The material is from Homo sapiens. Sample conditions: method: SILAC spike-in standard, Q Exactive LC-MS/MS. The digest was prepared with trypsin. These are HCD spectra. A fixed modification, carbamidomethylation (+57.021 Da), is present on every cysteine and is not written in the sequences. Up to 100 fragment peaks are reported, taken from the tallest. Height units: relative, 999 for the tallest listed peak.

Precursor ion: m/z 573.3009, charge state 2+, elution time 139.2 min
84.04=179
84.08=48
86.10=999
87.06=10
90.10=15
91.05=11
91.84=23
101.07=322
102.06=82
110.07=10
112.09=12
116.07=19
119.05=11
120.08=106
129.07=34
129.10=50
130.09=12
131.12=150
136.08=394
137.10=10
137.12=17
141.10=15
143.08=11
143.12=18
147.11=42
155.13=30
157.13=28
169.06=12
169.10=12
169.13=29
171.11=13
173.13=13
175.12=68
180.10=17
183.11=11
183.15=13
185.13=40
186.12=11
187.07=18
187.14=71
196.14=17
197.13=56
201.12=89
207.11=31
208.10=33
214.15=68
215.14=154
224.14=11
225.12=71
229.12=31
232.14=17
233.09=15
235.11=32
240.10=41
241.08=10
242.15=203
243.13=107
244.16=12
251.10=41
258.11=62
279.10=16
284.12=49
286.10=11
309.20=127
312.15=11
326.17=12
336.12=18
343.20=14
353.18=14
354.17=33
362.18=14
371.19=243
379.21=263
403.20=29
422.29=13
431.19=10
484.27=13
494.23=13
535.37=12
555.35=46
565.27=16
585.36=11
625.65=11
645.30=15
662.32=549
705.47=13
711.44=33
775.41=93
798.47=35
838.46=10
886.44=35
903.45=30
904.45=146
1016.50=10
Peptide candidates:
#1 LQQ(deam)LPADFGR (0.99)
Modified residues: deamidation on Q3
Mass error: -0.4 ppm
Matched intensity: 65%
Protein: Leucine-rich repeat-containing protein 59 (LRRC59, Q96AG4)
Protein positions: 74-83
Taxon: Homo sapiens
Observed mass: 1144.587 Da
Annotation:
mz,ion
175.12,y1
232.14,y2
379.21,y3
494.23,y4
565.27,y5
662.32,y6
775.41,y7
904.45,y8
242.15,b2
371.19,b3
484.27,b4
362.18,y3-NH3
645.30,y6-NH3
886.44,y8-H2O
224.14,b2-H2O
225.12,b2-NH3
353.18,b3-H2O
354.17,b3-NH3
214.15,a2
343.20,a3
141.10,internal PA-CO
169.10,internal PA
187.07,internal AD
215.14,internal Q(deam)L-CO
243.13,internal Q(deam)L
258.11,internal QQ(deam)
284.12,internal PAD
431.19,internal PADF
84.04,Imm-Q-NH3
86.10,Imm-L/I
101.07,Imm-Q
112.09,Imm-R-NH3
120.08,Imm-F